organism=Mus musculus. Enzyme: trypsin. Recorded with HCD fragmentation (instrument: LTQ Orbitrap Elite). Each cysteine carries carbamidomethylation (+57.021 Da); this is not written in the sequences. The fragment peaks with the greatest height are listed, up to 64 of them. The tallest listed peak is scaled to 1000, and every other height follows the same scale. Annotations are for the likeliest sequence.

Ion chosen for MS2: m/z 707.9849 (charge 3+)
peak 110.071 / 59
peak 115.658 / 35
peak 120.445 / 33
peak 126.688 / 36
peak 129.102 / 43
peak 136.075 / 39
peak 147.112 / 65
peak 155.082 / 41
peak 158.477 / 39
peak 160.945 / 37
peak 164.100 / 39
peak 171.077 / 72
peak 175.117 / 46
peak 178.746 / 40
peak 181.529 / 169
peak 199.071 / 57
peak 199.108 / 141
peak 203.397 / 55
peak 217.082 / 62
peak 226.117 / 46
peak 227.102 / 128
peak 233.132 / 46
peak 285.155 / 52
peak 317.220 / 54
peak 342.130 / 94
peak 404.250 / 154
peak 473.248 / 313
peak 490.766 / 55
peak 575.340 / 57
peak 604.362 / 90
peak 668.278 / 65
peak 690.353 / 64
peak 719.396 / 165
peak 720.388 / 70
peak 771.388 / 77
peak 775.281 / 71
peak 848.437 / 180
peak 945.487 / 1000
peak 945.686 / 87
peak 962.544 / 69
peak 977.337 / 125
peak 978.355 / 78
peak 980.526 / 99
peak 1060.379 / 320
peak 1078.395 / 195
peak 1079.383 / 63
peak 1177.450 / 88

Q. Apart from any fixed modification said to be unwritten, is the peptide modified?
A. None.

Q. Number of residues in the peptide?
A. It has 20 residues.

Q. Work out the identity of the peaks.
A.
mz,ion
147.112,y1
317.220,y3
404.250,y4
604.362,y6
719.396,y7
848.437,y8
945.487,y9
473.248,y9++
775.281,b7
977.337,b9
1078.395,b10
1177.450,b11
129.102,y1-H2O
1060.379,b10-H2O
199.071,int. DT-H2O
199.108,int. PE-CO
217.082,int. DT
227.102,int. PE
342.130,int. PED
110.071,immonium H

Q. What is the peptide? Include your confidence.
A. GDGFHCTSDTVPEDSISGLK
Reliability: secure
Competing matches: none

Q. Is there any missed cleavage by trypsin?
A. None.

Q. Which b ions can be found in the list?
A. b7, b9, b10 and b11.

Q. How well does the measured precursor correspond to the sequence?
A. m/z calculated: 707.9846. Resulting error: +0.4 ppm.

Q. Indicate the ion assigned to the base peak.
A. The ion observed at m/z 945.487 is y9. It represents the last 9 residues (PEDSISGLK), charge 1+.